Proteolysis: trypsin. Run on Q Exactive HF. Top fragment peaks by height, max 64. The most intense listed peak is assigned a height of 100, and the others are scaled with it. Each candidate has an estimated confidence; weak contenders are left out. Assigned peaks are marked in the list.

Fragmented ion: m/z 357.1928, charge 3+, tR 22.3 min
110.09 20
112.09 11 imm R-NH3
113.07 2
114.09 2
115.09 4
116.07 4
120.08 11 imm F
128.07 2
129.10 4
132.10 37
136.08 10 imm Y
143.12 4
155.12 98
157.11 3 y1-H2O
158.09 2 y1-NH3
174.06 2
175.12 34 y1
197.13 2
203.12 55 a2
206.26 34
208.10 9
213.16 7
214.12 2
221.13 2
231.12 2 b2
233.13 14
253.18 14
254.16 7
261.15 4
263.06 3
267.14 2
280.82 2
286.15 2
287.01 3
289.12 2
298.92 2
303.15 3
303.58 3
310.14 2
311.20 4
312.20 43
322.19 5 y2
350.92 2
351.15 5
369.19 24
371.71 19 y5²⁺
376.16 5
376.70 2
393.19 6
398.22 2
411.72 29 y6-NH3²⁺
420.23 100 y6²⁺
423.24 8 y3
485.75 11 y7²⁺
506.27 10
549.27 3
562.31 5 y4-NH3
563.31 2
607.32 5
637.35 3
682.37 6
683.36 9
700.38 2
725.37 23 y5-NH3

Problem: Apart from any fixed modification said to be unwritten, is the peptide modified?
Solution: None.

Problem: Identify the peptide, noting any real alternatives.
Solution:
  VMPYRTFR (confidence 99%)

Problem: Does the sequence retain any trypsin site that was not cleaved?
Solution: Missed after R5; count 1.

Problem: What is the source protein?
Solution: DNA-directed RNA polymerase subunit Rpo1N (rpoA1, A0A5C0XPL7), residues 442 to 449 (other genes whose proteins hold it: 1).

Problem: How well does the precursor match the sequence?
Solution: Error +2.5 ppm vs. calculated m/z 357.1919.